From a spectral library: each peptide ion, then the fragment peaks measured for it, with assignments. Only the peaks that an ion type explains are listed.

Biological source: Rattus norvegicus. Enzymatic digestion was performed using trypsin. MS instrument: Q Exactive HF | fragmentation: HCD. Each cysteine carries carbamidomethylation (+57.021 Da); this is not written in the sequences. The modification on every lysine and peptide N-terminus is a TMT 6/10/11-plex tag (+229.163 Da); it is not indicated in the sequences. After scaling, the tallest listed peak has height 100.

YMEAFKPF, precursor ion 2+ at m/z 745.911
Mz=102.055, intensity=13, label=imm(E)
Mz=104.054, intensity=17, label=imm(M)
Mz=120.081, intensity=30, label=imm(F)
Mz=230.171, intensity=100, label=intact tag
Mz=263.139, intensity=11, label=y2
Mz=393.234, intensity=28, label=b1
Mz=524.276, intensity=13, label=b2
Mz=614.844, intensity=66, label=b6++
Mz=653.319, intensity=23, label=b3
Mz=724.353, intensity=17, label=b4
Mz=838.508, intensity=17, label=y5
Mz=871.421, intensity=19, label=b5
Mz=1098.597, intensity=13, label=y7
Est. probability: 0.98

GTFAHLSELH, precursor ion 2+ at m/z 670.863
Mz=110.072, intensity=79, label=imm(H)
Mz=120.081, intensity=18, label=imm(F)
Mz=156.077, intensity=100, label=y1
Mz=230.171, intensity=53, label=intact tag
Mz=269.161, intensity=21, label=y2
Mz=372.206, intensity=37, label=b5++
Mz=428.748, intensity=17, label=b6++
Mz=463.256, intensity=13, label=b7-H2O++
Mz=472.264, intensity=18, label=b7++
Mz=485.237, intensity=10, label=y4
Mz=527.780, intensity=34, label=b8-H2O++
Mz=536.785, intensity=34, label=b8++
Mz=593.330, intensity=13, label=b9++
Mz=606.346, intensity=31, label=b4
Mz=743.407, intensity=27, label=b5
Mz=856.489, intensity=9, label=b6
Mz=1072.566, intensity=19, label=b8
Mz=1185.655, intensity=24, label=b9
Est. probability: 0.99

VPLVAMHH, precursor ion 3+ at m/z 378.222
Mz=110.072, intensity=100, label=imm(H)
Mz=156.077, intensity=42, label=y1
Mz=230.171, intensity=32, label=intact tag
Mz=269.107, intensity=8, label=internal-MH
Mz=275.125, intensity=21, label=y2-H2O
Mz=293.136, intensity=9, label=y2
Mz=301.244, intensity=11, label=a1
Mz=329.239, intensity=98, label=b1
Mz=340.145, intensity=20, label=internal-AMH
Mz=424.179, intensity=6, label=y3
Mz=426.292, intensity=6, label=b2
Mz=495.212, intensity=18, label=y4
Mz=511.381, intensity=10, label=a3
Mz=539.377, intensity=64, label=b3
Mz=594.282, intensity=7, label=y5
Est. probability: 0.99